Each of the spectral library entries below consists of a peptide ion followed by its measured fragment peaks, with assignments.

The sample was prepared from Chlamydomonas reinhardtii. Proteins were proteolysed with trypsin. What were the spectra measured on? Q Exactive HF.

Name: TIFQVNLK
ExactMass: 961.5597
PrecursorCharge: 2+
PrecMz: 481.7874
mz: [748.433,791.439,187.144,819.400,607.319,496.298,537.310,764.386,383.213,175.119,374.239,455.262,473.307,120.081,662.675,602.343,489.255,257.197,276.134,303.520,608.403,144.081,540.064,460.254,197.128,143.118,147.113,341.219,215.139,136.076,417.248,239.080,246.155,260.197,288.204,171.092,219.135,159.091,313.260,232.141,249.126,397.353,192.111,242.185,243.134,233.165,201.135,283.238,315.176,102.055,145.097,155.082,112.087,220.431]
ab: [100,63,53,50,43,26,22,22,21,19,18,18,17,16,16,14,13,12,12,12,11,10,10,10,8,8,8,8,8,8,7,7,7,6,5,5,4,4,4,4,4,4,3,3,3,3,3,3,2,2,2,1,1,1]
ion: ["y6",null,"a2",null,null,null,null,null,null,null,"y3","QVNL internal","y4","imm F",null,null,null,null,null,null,null,null,null,null,"b2-H2O",null,"y1",null,"b2",null,null,null,null,"y2",null,null,null,null,null,null,null,null,null,"y2-H2O",null,null,null,null,null,null,null,null,null,null]
Posterior probability: 99%

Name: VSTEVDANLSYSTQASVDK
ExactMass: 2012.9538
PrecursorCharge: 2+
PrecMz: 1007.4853
mz: [1085.503,1597.776,1198.597,1498.706,835.408,999.477,647.335,417.198,519.273,399.188,448.239,303.513,520.847,318.129,262.141,231.097,381.175,300.119,270.145,270.543,373.207,203.100]
ab: [100,77,50,46,29,18,12,11,9,9,9,6,6,4,4,4,3,3,3,2,1,1]
ion: ["y10","y15","y11","y14","y8","b10-NH3","y6","b4","y5","b4-H2O","y4",null,null,"STE internal","y2","TE internal",null,"STE-H2O internal","b3-H2O",null,null,"TE-CO internal"]
Posterior probability: 99%

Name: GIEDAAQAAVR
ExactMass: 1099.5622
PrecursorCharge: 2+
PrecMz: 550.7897
mz: [930.464,801.421,686.395,615.359,544.319,587.286,912.450,1099.610,778.414,416.262,143.118,783.400,471.296,1101.606,840.433,849.450,946.517,845.443,1037.599,175.119,887.472,129.102,171.113,345.223,527.293,317.219,598.332,147.113,700.377,558.324,274.188,648.334,136.076,298.104,369.138,130.086,523.384,503.320,316.116,271.142,226.120,245.079,473.757,120.081,300.156,260.199]
ab: [100,78,53,36,23,16,15,14,13,13,11,9,8,8,7,6,5,5,5,5,4,4,4,4,3,3,3,3,3,3,2,2,2,2,2,2,2,2,1,1,1,1,1,1,1,1]
ion: ["y9","y8","y7","y6","y5",null,"y9-H2O",null,null,"y4","a2",null,null,null,null,null,null,null,null,"y1",null,null,"b2","y3","y5-NH3",null,"y6-NH3",null,null,null,"y2",null,null,"EDA-H2O internal",null,null,null,null,"EDA internal","AAQ internal",null,"ED internal",null,null,"b3",null]
Posterior probability: 99%

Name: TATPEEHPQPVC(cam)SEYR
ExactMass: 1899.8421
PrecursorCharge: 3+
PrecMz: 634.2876
mz: [1135.518,910.408,1627.716,714.286,1272.579,1728.754,718.314,493.203,1038.460,1530.663,173.092,465.208,1118.490,338.182,1021.445,145.097,819.364,1401.615,690.319,1254.568,1684.735,594.247,1610.713,424.144,554.255,1118.497,226.119,576.242,566.259,356.145,748.327,893.376,855.891]
ab: [100,51,30,10,9,8,6,6,4,4,4,3,3,3,3,3,3,2,2,2,2,2,2,2,2,1,1,1,1,1,1,1,1]
ion: ["y9","y7","y13","y5","y10","y14","PEEHPQ internal","PEEH internal","y8","y12","b2",null,null,"y2","y8-NH3","a2",null,"y11",null,"y10-H2O",null,null,null,null,"y4","y9-NH3","PQ internal",null,null,"PEE internal","b7-H2O","y7-NH3",null]
Posterior probability: 99%

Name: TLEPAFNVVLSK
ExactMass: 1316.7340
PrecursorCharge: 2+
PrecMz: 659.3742
mz: [974.566,877.511,187.144,806.476,529.276,1103.613,628.345,215.139,640.308,430.208,446.297,1085.601,501.281,741.432,545.366,347.228,611.318,957.537,512.248,541.240,600.350,828.465,234.145,724.401,344.181,316.164,361.186,313.186,460.257,169.097,432.222,333.155,484.258,427.200,262.119,413.181,402.216,209.092,281.197]
ab: [100,31,31,28,25,22,18,16,14,11,10,10,8,8,7,7,7,7,6,6,5,5,4,4,3,2,2,2,2,2,2,2,2,1,1,1,1,1,1]
ion: ["y9","y8","a2","y7","PAFNV internal","y10","PAFNVV internal","b2",null,"PAFN internal","y4","y10-H2O",null,null,"y5","y3",null,"y9-NH3",null,null,null,null,"y2",null,"b3","PAF internal","FNV internal","NVV internal","FNVV internal","PA internal","AFNV internal","AFN internal",null,null,"FN internal",null,null,null,null]
Posterior probability: 99%

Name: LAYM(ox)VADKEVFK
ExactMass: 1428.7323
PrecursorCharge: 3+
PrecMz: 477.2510
mz: [935.525,836.449,742.334,691.361,645.279,592.294,543.274,715.347,650.384,1082.555,371.672,736.395,765.408,789.409,120.081,513.349,662.343,1175.601,129.102,136.076,608.271,659.346,147.113,665.357,380.117,175.118,230.080,505.264,623.312,157.133,233.165,843.412,485.252,545.269,627.322,522.290,536.319,207.113,509.779,272.170,406.195,561.259,382.142,219.114,159.091,415.203,448.182,331.233,559.356,130.086,400.709,311.105,528.292,393.248,187.144,422.211,235.108,247.108,110.071,185.128,327.201,215.139,191.117,444.318]
ab: [100,99,97,64,56,44,42,37,34,29,28,27,26,24,24,23,22,22,22,22,21,20,20,20,20,18,17,17,16,15,15,14,13,13,13,13,13,12,12,12,11,11,11,10,10,9,9,9,9,9,8,8,8,8,7,7,7,7,7,7,6,6,6,6]
ion: ["y8","y7",null,null,null,null,null,null,"y5","y9",null,null,"y6",null,"imm F",null,null,null,"y1-H2O","imm Y",null,null,"y1",null,null,null,null,"y4-NH3","y10++","a2",null,null,null,null,null,"y4",null,null,null,null,null,null,"AYM(ox) internal",null,null,null,null,null,null,"y1-NH3",null,null,null,"y3",null,null,null,null,null,"b2",null,null,null,null]
Posterior probability: 99%